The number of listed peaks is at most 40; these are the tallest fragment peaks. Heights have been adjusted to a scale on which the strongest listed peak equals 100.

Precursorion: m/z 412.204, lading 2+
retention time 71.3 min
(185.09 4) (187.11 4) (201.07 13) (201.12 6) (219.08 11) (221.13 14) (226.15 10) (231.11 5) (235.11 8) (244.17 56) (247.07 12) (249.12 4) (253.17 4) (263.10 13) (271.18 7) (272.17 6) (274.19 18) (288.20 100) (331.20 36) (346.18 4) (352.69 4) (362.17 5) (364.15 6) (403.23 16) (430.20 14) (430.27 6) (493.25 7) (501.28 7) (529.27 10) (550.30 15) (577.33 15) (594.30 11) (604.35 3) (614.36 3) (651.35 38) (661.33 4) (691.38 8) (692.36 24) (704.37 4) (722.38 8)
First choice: MDFVSPK
P(correct): 99%
Chemical formula: C37H58N8O11S
Calculated monoisotopic mass: 822.3946 Da
Explained intensity: 32%
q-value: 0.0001
Protein match: NAD(P)-binding domain-containing protein (CT0483, Q8KF49)
Taxon: Chlorobaculum tepidum
Observed mass: 822.393 Da
Peak identities: {"219.08": "a(2)", "226.15": "y(2)-18", "244.17": "y(2)", "247.07": "b(2)", "331.20": "y(3)", "362.17": "internal-DFV", "430.27": "y(4)", "577.33": "y(5)", "692.36": "y(6)"}
Likely interfering peptide: TATFDIR, 2+, precursor 412.22. Ions: y(2) 288.20, y(3) 403.23, y(4) 550.30, y(5) 651.35, y(6) 722.38

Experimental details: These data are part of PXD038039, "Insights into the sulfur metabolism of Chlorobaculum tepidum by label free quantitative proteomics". Organism(s): Chlorobaculum tepidum TLS. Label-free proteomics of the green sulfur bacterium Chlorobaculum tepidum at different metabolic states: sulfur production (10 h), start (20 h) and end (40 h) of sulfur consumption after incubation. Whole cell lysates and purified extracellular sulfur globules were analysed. Sample details: material: whole cell lysate; time: 40 hours post incubation. Protease for the digest: trypsin. The fragments were produced by HCD.